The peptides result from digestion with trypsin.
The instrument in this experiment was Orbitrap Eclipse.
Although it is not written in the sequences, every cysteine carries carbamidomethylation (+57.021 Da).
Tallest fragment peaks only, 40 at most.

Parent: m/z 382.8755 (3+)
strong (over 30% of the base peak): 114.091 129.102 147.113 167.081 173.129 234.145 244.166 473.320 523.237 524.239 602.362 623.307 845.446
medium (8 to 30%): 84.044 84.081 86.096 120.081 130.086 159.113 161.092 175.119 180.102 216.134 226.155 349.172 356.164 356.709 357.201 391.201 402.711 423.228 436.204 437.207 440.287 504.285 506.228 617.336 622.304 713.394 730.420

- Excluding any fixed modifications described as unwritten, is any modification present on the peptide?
  None to report.

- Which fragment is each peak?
  175.12: y1 +R, 473.32: y4 +GIK, 602.36: y5 +E, 730.42: y6 +Q, 845.45: y7 +D, 423.23: y7^2, 713.39: y6-NH3, 356.71: y6-H2O^2, 357.20: y6-NH3^2, 161.09: a2, 84.04: E-H2O immonium, 84.08: K-NH3 immonium, 86.10: L/I immonium

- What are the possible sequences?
  * TSLDQEGIKR, 99%

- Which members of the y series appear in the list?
  y1, y4, y5, y6 and y7.